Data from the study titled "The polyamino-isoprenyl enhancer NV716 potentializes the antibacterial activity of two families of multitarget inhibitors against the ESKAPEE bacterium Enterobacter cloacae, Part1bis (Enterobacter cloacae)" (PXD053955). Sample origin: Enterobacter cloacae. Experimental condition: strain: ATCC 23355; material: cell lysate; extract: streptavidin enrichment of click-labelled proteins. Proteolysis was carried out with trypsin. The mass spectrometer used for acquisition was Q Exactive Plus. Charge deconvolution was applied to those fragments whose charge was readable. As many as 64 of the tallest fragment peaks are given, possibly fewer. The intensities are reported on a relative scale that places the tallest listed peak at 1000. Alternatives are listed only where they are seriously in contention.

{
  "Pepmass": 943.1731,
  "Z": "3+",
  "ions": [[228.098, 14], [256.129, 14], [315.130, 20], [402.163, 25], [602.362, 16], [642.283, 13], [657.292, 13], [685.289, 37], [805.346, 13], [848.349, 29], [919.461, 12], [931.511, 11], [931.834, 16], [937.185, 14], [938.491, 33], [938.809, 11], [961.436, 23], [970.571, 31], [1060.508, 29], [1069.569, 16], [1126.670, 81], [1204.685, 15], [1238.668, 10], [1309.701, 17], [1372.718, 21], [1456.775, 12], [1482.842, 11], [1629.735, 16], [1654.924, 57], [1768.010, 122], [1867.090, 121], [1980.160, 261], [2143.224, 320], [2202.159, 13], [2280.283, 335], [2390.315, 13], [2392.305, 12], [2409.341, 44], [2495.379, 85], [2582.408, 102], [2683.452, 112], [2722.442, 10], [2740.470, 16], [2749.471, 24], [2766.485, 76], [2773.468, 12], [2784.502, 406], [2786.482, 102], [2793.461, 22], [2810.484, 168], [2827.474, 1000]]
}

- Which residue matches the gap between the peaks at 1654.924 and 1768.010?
  A residue mass of 113.084, that of leucine or isoleucine (L/I), matches the observed gap of 113.086.

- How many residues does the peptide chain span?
  A total of 26 residues.

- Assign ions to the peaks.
  228.098: b(2)-H2O
315.130: b(3)-H2O
402.163: b(4)-H2O
657.292: a(6)
685.289: b(6)
848.349: b(7)
961.436: b(8)
970.571: y(9)
1060.508: b(9)
1126.670: y(10)
1204.685: y(22)^2
1482.842: y(14)
1654.924: y(16)
1768.010: y(17)
1867.090: y(18)
1980.160: y(19)
2143.224: y(20)
2280.283: y(21)
2390.315: y(22)-H2O
2495.379: y(23)
2582.408: y(24)
2683.452: y(25)

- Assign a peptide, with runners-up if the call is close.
  [+43.0058]-TTSSQHYLVITALGADRPGIVNTITR 85%